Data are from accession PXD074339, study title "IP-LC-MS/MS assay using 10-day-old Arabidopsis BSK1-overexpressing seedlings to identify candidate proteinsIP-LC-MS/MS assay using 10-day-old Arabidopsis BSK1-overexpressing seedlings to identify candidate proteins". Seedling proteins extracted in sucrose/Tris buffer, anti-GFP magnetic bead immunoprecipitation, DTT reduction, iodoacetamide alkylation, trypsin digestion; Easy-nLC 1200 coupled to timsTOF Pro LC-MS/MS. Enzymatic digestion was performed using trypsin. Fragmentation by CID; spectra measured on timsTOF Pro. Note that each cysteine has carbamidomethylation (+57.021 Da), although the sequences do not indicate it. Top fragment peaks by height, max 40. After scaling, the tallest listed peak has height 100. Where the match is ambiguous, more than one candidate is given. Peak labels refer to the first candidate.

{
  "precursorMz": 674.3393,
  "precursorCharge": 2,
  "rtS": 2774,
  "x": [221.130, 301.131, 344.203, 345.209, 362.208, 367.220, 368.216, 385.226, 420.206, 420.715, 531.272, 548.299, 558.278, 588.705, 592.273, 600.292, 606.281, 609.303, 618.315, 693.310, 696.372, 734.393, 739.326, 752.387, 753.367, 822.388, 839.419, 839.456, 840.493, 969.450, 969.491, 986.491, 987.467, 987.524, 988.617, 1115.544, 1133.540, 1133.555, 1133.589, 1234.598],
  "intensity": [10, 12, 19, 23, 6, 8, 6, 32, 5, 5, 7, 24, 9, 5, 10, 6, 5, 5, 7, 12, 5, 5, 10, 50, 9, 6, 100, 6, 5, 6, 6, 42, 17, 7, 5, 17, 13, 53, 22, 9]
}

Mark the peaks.
301.131 → internal YH
344.203 → b3-H2O+
362.208 → b3+
367.220 → y3-H2O+
385.226 → y3+
420.206 → y7++
531.272 → y4-NH3+
548.299 → y4+
558.278 → y9-H2O++
592.273 → b10-H2O++
609.303 → y10-NH3++
752.387 → y6+
822.388 → y7-NH3+
839.419 → y7+
969.450 → y8-NH3+
986.491 → y8+
1115.544 → y9-H2O+
1133.540 → y9+
1234.598 → y10+

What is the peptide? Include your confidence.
{"ITFFSGFYHTK": "99%"}

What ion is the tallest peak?
m/z 839.419 is y7+: the last 7 residues (SGFYHTK), charge 1+.

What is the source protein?
F17A17.37 protein (ATHA2-1, Q9SFB1), residues 334 to 344 (shared; other genes: 1).

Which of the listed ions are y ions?
y3, y4, y6, y7, y8, y9 and y10.

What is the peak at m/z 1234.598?
The peak at m/z 1234.598 is the ion y10+, which here means the last 10 residues (TFFSGFYHTK), charge 1+.